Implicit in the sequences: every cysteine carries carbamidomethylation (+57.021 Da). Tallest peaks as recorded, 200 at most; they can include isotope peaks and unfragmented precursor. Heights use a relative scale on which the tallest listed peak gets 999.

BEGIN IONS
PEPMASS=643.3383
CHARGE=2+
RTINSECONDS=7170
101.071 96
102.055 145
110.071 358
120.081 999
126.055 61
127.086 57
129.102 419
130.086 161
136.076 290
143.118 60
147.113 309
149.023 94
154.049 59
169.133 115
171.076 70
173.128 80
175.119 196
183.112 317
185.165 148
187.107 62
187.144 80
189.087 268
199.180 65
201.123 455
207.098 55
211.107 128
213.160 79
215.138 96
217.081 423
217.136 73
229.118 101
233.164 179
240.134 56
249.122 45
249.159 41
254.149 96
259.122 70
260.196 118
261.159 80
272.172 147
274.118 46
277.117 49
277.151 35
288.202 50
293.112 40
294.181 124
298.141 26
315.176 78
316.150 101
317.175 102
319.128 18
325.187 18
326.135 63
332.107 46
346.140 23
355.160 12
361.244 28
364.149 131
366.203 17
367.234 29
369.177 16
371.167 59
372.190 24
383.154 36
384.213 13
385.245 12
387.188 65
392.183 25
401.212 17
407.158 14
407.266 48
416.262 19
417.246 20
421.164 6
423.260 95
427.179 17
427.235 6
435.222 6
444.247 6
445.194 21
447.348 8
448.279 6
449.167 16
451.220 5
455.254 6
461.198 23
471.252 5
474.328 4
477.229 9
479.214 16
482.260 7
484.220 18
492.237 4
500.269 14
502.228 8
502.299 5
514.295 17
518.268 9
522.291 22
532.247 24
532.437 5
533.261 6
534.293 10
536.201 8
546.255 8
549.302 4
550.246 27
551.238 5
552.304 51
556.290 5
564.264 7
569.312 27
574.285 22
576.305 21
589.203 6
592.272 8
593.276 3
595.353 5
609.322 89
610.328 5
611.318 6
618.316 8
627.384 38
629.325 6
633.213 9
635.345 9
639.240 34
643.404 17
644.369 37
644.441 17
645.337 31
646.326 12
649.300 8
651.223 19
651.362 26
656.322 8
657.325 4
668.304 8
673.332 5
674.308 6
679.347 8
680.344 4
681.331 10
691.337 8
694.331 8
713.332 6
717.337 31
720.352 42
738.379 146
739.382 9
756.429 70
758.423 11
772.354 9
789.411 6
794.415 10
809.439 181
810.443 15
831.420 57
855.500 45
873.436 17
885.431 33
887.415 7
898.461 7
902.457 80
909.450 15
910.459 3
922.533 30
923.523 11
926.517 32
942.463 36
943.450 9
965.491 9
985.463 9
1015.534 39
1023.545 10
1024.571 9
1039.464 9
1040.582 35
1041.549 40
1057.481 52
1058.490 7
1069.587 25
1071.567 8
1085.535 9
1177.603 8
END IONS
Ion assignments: 147.113: y1 +K | 260.196: y2 +L | 423.260: y3 +Y | 552.304: y4 +E | 651.362: y5 +V | 809.439: y7 +AS | 922.533: y8 +L | 1069.587: y9 +F | 217.081: b2 +SE | 364.149: b3 +F | 477.229: b4 +L | 129.102: y1-H2O | 130.086: y1-NH3 | 534.293: y4-H2O | 346.140: b3-H2O | 189.087: a2 | 298.141: internal-SVE-H2O | 316.150: internal-SVE | 387.188: internal-ASVE | 392.183: internal-VEY | 479.214: internal-SVEY | 102.055: immonium E | 120.081: immonium F | 136.076: immonium Y | 810.443: y7 13C
Best candidate: SEFLASVEYLK - 0.99
Calculated mass: 1284.6602 Da
Intensity explained: 38%
Cleavages seen: 8 of 10
Observed mass: 1284.662 Da
Residues whose order the peaks leave open: S1-E2, A5-S6

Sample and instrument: The sample was prepared from Schistosoma mansoni. Recorded for this sample: material: male posterior third (back end); time: adult, 45 days after mouse infection; sex: male. Proteins were proteolysed with trypsin.